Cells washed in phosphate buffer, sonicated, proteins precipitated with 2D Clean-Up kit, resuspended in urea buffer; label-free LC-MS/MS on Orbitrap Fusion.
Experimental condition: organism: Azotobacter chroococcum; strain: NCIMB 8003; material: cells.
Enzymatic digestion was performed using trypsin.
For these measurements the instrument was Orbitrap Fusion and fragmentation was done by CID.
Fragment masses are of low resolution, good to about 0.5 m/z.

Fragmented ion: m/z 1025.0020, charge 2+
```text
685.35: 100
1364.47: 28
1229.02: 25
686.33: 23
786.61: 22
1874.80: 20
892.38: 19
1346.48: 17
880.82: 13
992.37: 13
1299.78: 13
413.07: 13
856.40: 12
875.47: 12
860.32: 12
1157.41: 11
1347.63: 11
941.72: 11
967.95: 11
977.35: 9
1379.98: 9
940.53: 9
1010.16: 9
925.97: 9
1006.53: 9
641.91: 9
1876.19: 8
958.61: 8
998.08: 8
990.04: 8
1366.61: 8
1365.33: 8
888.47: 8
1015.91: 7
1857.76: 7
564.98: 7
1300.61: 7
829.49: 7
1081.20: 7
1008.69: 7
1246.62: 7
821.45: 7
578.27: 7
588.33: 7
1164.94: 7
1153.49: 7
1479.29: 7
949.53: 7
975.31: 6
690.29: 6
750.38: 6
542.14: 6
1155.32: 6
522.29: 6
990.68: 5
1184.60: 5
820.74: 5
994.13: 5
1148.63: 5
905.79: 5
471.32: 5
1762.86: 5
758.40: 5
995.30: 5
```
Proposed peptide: AFEELC[+57.0215]AAQDQTPSQVVR
Assignment confidence: high, 90%
Mods: carbamidomethylation on C6
Calculated monoisotopic mass: 2047.9633 Da
Precursor mass error: +12.8 ppm
Share of listed intensity explained: 46%
Cleavages seen: 7 of 17
Residues the ladder does not order: A1-C6, Q9-Q11, S14-V17
Peak identities: 685.35 is y6, 1364.47 is b12, 686.33 is y6 M+1, 786.61 is y7, 1874.80 is b17, 892.38 is b8, 1346.48 is b12-H2O, 992.37 is a9, 1299.78 is y12, 1157.41 is y10, 1365.33 is b12 M+1, 1015.91 is p-H2O(2+), 1857.76 is b17-NH3, 1300.61 is y12 M+1, 1246.62 is b11-NH3, 821.45 is b7, 588.33 is y5, 750.38 is b6